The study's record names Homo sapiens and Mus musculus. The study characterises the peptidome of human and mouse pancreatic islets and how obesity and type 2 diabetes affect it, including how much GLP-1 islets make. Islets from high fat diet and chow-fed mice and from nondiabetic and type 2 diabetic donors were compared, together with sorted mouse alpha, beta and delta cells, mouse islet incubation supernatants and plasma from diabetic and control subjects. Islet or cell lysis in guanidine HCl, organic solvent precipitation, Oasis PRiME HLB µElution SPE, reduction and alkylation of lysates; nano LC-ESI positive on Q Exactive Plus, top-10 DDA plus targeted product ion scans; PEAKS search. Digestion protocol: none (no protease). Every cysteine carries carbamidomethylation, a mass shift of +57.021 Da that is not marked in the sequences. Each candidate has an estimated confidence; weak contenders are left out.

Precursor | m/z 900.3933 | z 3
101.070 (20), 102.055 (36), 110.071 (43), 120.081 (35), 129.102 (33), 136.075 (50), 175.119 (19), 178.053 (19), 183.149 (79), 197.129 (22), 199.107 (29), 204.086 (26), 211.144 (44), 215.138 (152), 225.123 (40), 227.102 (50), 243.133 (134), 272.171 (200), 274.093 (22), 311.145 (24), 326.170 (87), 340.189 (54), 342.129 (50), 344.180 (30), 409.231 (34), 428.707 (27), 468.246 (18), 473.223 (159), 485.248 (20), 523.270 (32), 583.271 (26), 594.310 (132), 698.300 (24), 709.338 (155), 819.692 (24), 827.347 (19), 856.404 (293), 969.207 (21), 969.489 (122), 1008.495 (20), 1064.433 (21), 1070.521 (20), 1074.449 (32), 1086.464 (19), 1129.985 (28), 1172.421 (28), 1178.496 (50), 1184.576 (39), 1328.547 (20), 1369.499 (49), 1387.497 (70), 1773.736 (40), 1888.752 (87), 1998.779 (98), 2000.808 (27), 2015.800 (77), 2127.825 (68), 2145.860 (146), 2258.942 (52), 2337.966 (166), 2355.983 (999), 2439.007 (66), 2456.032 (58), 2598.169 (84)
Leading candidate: ELTPLEQDDEDDDNTLFDANHPR [very strong]
Chemical formula: C112H167N31O47; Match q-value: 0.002; Order not fixed by the main ion series: E1-L2, E6-Q7, D9-D13
Fragment assignments:
101.070	Q immonium
102.055	a1
110.071	H immonium
120.081	F immonium
175.119	y1
183.149	internal-PL-CO
199.107	internal-TP
211.144	internal-PL
215.138	a2
225.123	b2-H2O
243.133	b2
272.171	y2
326.170	b3-H2O
340.189	internal-PLE
344.180	b3
409.231	y3
428.707	y7²⁺
468.246	internal-PLEQ
485.248	y8²⁺
523.270	y4
583.271	internal-PLEQD
594.310	y5
698.300	internal-PLEQDD
709.338	y6
856.404	y7
969.489	y8
1064.433	y18-H2O²⁺
1070.521	y9
1129.985	y19²⁺
1178.496	y20²⁺
1184.576	y10
1773.736	y15
1888.752	y16
1998.779	y17-H2O
2127.825	y18-H2O
2145.860	y18
2258.942	y19
2337.966	y20-H2O
2355.983	y20
2439.007	y21-H2O